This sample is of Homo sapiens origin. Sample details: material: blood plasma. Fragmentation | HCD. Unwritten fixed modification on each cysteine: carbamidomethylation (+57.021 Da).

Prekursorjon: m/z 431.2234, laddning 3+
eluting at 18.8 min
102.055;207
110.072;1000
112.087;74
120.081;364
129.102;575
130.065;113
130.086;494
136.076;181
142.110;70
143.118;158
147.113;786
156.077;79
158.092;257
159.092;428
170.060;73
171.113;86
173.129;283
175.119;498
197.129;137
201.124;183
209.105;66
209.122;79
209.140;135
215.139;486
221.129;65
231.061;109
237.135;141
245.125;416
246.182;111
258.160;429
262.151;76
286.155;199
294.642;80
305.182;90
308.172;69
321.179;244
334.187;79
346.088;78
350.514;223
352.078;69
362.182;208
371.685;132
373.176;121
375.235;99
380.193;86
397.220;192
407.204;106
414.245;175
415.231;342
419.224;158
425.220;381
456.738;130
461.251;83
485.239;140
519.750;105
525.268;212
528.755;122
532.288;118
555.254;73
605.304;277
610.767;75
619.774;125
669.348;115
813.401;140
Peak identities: 147.11 -> y1+ +K; 305.18 -> y3+ +SA; 419.22 -> y4+ +N; 605.30 -> y5+ +W; 371.69 -> y6++ +H; 813.40 -> y7+ +A; 407.20 -> y7++; 456.74 -> y8++ +V; 525.27 -> y9++ +H; 350.51 -> y9+++; 380.19 -> b3+ +ELH; 129.10 -> y1-H2O+; 130.09 -> y1-NH3+; 201.12 -> y2-NH3+; 294.64 -> y5-NH3++; 362.18 -> b3-H2O+; 461.25 -> b4-H2O+; 532.29 -> b5-H2O+; 669.35 -> b6-H2O+; 485.24 -> b8-H2O++; 528.76 -> b9-H2O++; 102.06 -> a1+; 215.14 -> a2+; 425.22 -> prec-H2O+++; 143.12 -> int VA-CO; 171.11 -> int VA; 209.11 -> int AH; 209.14 -> int HV-CO; 237.14 -> int HV; 308.17 -> int HVA; 110.07 -> imm H; 159.09 -> imm W
Candidates, best first:
- ELHVAHWNSAK 0.99
Modifications: none
Formula: C58H86N18O16
Calculated monoisotopic mass: 1290.6469 Da
Error: +1.1 ppm
Matched intensity: 59%
Bond coverage: 8 of 10
Protein match: Carbonic anhydrase 1 (CA1, P00915)
Position in protein: 118-128
Protein's organism: Homo sapiens